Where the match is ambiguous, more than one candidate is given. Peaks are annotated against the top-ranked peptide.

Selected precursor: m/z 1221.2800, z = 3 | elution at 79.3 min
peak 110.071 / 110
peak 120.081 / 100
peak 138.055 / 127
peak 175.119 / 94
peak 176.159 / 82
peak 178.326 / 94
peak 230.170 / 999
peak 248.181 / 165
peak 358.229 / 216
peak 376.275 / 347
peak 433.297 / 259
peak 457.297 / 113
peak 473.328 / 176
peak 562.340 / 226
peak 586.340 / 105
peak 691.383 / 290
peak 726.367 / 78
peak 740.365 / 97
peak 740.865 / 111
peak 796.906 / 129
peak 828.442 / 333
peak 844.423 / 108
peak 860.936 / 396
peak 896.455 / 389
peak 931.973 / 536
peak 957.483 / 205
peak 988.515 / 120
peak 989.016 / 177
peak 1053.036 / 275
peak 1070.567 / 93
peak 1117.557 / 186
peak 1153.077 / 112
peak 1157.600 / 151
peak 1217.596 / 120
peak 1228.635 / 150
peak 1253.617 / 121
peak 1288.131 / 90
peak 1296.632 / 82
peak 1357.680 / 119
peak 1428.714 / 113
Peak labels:
  376.275 y1 +K(tmt)
  433.297 y2 +G
  562.340 y3 +E
  691.383 y4 +E
  828.442 y5 +H
  957.483 y6 +E
  1070.567 y7 +L
  1157.600 y8 +S
  1228.635 y9 +A
  1357.680 y10 +E
  1428.714 y11 +A
  358.229 b1 +(tmt)-Q
  457.297 b2 +V
  586.340 b3 +E
  844.423 b5 +Q(deam)E
  740.365 b8^2 +K(tmt)C(mmts)E
  796.906 b9^2 +L
  860.936 b10^2 +Q
  896.455 b11^2 +A
  931.973 b12^2 +A
  988.515 b13^2 +L
  1053.036 b14^2 +E
  1117.557 b15^2 +E
  1153.077 b16^2 +A
  1217.596 b17^2 +E
  1296.632 b19^2 +AS
  110.071 imm. H
  230.170 tag ion
  740.865 b8^2+i
  989.016 b13^2+i
Match: (tmt)-QVEQ(deam)EK(tmt)C(mmts)ELQAALEEAEASLEHEEGK(tmt) (50%); else (tmt)-QVEQ(deam)EK(tmt)C(mmts)EIQAALEEAEASLEHEEGK(tmt) (50%)
The sequence fits with Ile and with Leu.
Precursor neutral mass: 3660.818 Da

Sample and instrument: Species: Mus musculus. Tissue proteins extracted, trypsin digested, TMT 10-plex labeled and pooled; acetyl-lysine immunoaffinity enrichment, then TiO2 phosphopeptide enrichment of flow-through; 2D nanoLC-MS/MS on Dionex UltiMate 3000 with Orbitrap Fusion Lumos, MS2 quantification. Conditions of this sample: strain: C57BL/6J; material: quadriceps muscle; extract: TiO2 phosphopeptide enrichment (acetyl-lysine flow-through); sex: female; mixed groups: young, aged, aged + Corylin, pooled reference. Proteolytic enzyme: trypsin. MS used: Orbitrap Fusion Lumos.